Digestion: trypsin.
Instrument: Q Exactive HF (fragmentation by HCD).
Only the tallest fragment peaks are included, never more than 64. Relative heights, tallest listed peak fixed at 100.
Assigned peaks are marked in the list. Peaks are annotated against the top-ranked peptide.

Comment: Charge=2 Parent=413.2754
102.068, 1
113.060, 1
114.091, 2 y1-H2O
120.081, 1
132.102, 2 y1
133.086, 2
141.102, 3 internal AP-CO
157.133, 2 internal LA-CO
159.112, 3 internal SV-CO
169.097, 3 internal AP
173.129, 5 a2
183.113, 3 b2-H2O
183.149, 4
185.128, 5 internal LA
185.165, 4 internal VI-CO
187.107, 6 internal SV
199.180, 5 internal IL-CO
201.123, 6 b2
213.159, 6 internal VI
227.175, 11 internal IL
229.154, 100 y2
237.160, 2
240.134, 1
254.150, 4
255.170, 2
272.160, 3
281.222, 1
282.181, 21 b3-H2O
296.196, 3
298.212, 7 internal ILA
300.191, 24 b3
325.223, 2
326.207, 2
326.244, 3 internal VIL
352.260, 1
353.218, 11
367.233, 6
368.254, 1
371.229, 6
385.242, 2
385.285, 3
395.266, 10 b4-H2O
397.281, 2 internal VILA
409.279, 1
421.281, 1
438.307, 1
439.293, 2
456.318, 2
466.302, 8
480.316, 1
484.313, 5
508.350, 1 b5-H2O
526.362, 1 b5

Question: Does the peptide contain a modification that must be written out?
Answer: No reportable modification.

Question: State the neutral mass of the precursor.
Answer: That works out to 824.536 Da: (m/z − 1.00728) × 2.

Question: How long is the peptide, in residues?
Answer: It has 8 residues.

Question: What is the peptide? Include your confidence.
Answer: ISVILAPL (confidence 0.95)

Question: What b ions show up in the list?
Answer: b2, b3 and b5.

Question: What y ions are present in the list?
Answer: y1 and y2.